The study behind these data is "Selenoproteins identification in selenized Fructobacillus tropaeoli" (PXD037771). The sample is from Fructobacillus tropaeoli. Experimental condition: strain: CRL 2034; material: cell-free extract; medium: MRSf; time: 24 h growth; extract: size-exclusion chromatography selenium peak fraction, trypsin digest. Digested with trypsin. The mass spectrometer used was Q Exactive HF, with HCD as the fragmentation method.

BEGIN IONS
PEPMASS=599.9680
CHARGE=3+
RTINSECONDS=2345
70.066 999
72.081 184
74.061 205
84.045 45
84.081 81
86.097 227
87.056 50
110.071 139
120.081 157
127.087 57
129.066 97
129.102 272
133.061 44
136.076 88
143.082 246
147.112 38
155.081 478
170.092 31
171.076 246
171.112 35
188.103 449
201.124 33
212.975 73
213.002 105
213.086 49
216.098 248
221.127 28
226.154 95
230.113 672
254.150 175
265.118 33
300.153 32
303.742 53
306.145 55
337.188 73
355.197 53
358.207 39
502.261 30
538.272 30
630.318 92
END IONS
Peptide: NTPGVTGFLGSHGAGSKPN - probable
Elemental formula: C77H120N24O26
Calculated monoisotopic mass: 1796.8806 Da
Cleavages seen: 6 of 18
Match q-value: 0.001
Organism: Fructobacillus tropaeoli
Observed mass: 1796.882 Da
Specificity: one end was not made by the enzyme
Order not fixed by the main ion series: N1-T2, P3-H12, G13-A14, G15-S16
Fragment assignments:
ion	m/z
Imm-P	70.066
y2	230.113
internal-PG	155.081
a2	188.103
b2	216.098
Imm-L/I	86.097
Imm-T	74.061
Imm-V	72.081
internal-PGV	254.150
Imm-F	120.081
Imm-H	110.071
internal-GA	129.066
internal-KP	226.154
y7	630.318
Imm-K-NH3	84.081
internal-PG-CO	127.087
internal-TGF	306.145
internal-TPGV	355.197
a1	87.056
y2-NH3	213.086
y1	133.061
y3	358.207
internal-LG	171.112
internal-VT	201.124
y5	502.261